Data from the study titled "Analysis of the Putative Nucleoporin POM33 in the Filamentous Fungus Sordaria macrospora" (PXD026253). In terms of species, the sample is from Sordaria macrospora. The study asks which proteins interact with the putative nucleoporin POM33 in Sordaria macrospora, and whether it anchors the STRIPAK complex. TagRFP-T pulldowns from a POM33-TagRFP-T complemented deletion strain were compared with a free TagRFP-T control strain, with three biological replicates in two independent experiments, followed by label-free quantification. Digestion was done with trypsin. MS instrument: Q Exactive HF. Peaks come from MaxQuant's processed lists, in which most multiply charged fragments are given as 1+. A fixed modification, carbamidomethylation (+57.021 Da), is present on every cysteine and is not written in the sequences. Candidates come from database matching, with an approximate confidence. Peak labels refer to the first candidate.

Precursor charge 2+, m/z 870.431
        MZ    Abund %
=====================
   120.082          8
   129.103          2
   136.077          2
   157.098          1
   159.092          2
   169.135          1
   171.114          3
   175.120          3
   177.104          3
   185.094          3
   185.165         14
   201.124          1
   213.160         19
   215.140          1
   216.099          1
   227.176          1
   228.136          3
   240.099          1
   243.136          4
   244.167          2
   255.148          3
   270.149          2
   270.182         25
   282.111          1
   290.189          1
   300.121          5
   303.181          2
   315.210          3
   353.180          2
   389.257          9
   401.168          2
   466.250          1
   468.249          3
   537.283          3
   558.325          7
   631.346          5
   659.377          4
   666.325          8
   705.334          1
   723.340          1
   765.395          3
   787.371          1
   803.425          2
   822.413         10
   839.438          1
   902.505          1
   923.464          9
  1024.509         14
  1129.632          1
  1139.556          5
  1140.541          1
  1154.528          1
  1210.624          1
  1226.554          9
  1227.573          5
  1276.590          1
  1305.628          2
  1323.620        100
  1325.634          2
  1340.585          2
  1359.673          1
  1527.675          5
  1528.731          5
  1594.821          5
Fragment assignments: y1 175.120 | y3 303.181 | y4 466.250 | y5 537.283 | y6 666.325 | y7 765.395 | y8 822.413 | y9 923.464 | y10 1024.509 | y11 1139.556 | y12 1226.554 | y13 1323.620 | b2 213.160 | b3 270.182 | y13-H2O 1305.628 | a2 185.165 | internal GV-CO 129.103 | internal GV 157.098 | internal LG 171.114 | internal PS 185.094 | internal PSD-H2O 282.111 | internal PSD 300.121 | internal PSDT 401.168 | imm. F 120.082 | imm. Y 136.077
Hits:
1. VLGFPSDTTGVEAYGAR	almost certain
Modifications: none | Formula: C77H118N20O26 | Calculated mass: 1738.8526 Da | Explained intensity: 72% | Backbone bonds with an ion: 14 of 16 | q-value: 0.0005 | Precursor neutral mass: 1738.847 Da